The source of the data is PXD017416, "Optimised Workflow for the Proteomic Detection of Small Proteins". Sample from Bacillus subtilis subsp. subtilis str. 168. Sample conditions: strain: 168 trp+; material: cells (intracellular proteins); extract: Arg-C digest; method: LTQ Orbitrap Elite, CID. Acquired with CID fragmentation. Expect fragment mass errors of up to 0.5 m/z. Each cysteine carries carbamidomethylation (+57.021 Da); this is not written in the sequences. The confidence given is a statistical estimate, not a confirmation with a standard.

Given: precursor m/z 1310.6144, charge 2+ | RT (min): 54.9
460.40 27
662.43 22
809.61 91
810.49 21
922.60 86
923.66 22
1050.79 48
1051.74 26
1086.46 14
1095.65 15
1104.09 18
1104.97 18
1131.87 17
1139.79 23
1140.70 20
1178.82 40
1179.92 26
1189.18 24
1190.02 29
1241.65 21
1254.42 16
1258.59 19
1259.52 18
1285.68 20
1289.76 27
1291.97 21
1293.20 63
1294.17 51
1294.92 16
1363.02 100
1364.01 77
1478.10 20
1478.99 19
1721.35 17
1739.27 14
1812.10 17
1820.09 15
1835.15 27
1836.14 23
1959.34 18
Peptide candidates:
#1 NEVANEENNQ[+0.9840]DALQKLFSDIATR (about even, 50%)
#2 NEVANEEN[+0.9840]NQDALQKLFSDIATR (less likely, 15%)
#3 NEVANEENN[+0.9840]QDALQKLFSDIATR (less likely, 15%)
#4 NEVAN[+0.9840]EENNQDALQKLFSDIATR (less likely, 5%)
These differ only in where the modification sits.
Protein: Large ribosomal subunit protein bL17 (rplQ, P20277); Protein positions: 68-90; Taxon: Bacillus subtilis
Annotated peaks for the first candidate: 460.40: y4, 662.43: y6, 809.61: y7, 810.49: y7 13C, 922.60: y8, 923.66: y8 13C, 1050.79: y9, 1051.74: y9 13C, 1104.09: y19^2, 1139.79: y20^2, 1178.82: y10, 1179.92: y10 13C, 1189.18: y21^2, 1241.65: b11-17, 1258.59: b11, 1259.52: b11 13C, 1291.97: y11, 1363.02: y12, 1364.01: y12 13C, 1478.10: y13, 1478.99: y13 13C, 1721.35: y15, 1812.10: b16, 1835.15: y16, 1836.14: y16 13C